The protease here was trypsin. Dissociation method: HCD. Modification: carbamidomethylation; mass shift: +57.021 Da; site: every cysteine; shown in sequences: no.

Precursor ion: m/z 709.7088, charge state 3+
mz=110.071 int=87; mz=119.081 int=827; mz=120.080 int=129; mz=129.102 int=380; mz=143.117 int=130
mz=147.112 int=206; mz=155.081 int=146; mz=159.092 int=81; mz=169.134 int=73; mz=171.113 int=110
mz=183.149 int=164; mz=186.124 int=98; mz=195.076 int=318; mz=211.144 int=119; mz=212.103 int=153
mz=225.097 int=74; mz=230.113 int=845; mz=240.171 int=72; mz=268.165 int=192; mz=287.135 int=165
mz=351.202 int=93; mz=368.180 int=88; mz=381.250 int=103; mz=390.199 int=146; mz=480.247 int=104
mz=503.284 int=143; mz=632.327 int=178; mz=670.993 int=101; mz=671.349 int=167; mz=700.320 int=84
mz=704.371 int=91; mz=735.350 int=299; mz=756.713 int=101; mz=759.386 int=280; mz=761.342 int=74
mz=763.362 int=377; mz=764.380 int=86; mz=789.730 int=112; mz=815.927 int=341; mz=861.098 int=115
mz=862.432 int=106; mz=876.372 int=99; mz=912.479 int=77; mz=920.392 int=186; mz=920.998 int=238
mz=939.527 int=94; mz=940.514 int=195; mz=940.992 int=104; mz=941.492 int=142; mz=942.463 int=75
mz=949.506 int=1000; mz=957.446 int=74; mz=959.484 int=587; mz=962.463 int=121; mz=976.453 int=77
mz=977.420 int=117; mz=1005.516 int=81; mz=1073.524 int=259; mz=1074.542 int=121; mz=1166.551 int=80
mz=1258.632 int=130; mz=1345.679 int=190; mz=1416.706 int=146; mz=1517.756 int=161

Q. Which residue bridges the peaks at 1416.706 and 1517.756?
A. The distance between the peaks is 101.050, which fits the residue mass of threonine (T), 101.048.

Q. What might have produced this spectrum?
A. TQGPILTASGKNPVMELNEK
P(correct): 99%

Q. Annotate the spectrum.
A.
| m/z | ion |
|---|---|
| 129.102 | y1-H2O |
| 147.112 | y1 |
| 155.081 | internal GP |
| 183.149 | internal PI-CO |
| 186.124 | internal GK |
| 211.144 | internal PI |
| 212.103 | b2-H2O |
| 230.113 | b2 |
| 268.165 | internal GPI |
| 287.135 | b3 |
| 381.250 | internal GPIL |
| 390.199 | y3 |
| 480.247 | y8 2+ |
| 503.284 | y4 |
| 632.327 | y5 |
| 759.386 | y14 2+ |
| 763.362 | y6 |
| 815.927 | y15 2+ |
| 862.432 | y7 |
| 912.479 | y17-NH3 2+ |
| 920.998 | y17 2+ |
| 940.992 | y18-NH3 2+ |
| 941.492 | y18-NH3 2+ iso1 |
| 942.463 | y8-NH3 |
| 949.506 | y18 2+ |
| 959.484 | y8 |
| 1073.524 | y9 |
| 1258.632 | y11 |
| 1345.679 | y12 |
| 1416.706 | y13 |
| 1517.756 | y14 |

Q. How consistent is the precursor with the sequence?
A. Referenced to the computed m/z of 709.7087, the error is +0.2 ppm.

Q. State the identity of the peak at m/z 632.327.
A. Peak at m/z 632.327, assigned y5: the last 5 residues (ELNEK), charge 1+.